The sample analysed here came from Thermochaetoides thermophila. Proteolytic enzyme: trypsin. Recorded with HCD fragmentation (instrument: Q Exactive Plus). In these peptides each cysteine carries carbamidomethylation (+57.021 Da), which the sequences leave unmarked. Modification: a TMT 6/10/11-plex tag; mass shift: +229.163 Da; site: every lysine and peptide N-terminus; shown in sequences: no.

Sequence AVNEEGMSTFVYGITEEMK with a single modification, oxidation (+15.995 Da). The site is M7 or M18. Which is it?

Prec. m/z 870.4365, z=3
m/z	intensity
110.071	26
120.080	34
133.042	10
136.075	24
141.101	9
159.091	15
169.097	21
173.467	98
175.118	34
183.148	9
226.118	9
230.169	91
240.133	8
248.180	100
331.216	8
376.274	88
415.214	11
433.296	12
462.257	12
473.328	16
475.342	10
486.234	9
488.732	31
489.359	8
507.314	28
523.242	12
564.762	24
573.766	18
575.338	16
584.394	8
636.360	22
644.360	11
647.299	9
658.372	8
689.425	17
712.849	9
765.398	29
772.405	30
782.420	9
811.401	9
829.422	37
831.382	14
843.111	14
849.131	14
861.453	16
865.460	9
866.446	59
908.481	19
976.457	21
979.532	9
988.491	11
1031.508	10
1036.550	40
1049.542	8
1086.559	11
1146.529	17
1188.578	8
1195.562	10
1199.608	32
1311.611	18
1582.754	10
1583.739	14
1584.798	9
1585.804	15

Modification at M7 explains y5 at 866.446, y7 at 1036.550 and y8 at 1199.608; modification at M18 does not. The peptide is AVNEEGM(ox)STFVYGITEEMK, with the modification on M7.

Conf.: very likely, 90%
Fragment ions: 230.169 is intact tag; 376.274 is y1; 866.446 is y5; 1036.550 is y7; 829.422 is b6; 120.080 is immonium F; 1199.608 is y8; 772.405 is b5; 765.398 is y4; 507.314 is y2; 136.075 is immonium Y; 636.360 is y3; 976.457 is b7; 1311.611 is b10; 1146.529 is b9-H2O; 979.532 is y6